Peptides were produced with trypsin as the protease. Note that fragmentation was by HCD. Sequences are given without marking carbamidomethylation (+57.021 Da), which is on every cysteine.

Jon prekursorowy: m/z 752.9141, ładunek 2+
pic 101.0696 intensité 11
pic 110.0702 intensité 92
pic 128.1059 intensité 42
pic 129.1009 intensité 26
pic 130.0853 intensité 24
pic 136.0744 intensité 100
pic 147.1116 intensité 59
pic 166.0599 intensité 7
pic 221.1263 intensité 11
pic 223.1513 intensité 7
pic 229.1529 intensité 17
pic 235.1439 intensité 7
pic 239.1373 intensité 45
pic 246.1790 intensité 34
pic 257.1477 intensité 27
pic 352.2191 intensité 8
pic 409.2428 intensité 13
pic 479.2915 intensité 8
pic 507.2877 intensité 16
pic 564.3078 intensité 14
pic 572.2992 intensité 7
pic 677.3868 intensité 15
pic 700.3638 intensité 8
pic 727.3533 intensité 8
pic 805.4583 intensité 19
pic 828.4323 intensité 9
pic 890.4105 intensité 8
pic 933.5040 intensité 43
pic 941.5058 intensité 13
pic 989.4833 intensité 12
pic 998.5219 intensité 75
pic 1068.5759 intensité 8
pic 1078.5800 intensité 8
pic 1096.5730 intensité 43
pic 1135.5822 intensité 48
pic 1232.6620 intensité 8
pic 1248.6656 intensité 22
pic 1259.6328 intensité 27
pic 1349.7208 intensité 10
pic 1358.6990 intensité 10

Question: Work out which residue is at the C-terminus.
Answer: The residue is lysine (K).

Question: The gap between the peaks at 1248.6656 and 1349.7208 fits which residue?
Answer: The gap amounts to 101.0552; the matching residue is threonine (T) at residue mass 101.0477.

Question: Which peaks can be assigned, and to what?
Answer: y1+ +K at 147.1116; y2+ +V at 246.1790; y3+ +Y at 409.2428; y4+ +Y at 572.2992; y5+ +Q at 700.3638; y6+ +Q at 828.4323; y7+ +L at 941.5058; y8+ +G at 998.5219; y9+ +H at 1135.5822; y10+ +L at 1248.6656; y11+ +T at 1349.7208; b2+ +(ac)-LT at 257.1477; b4+ +LH at 507.2877; b5+ +G at 564.3078; b6+ +L at 677.3868; b7+ +Q at 805.4583; b8+ +Q at 933.5040; b9+ +Y at 1096.5730; b10+ +Y at 1259.6328; b11+ +V at 1358.6990; y1-H2O+ at 129.1009; y1-NH3+ at 130.0853; b2-H2O+ at 239.1373; b3-H2O+ at 352.2191; a1+ at 128.1059; a2+ at 229.1529; a4+ at 479.2915; a9+ at 1068.5759; Q immonium at 101.0696; H immonium at 110.0702; Y immonium at 136.0744

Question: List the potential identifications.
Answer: (ac)-LTLHGLQQYYVK (99%)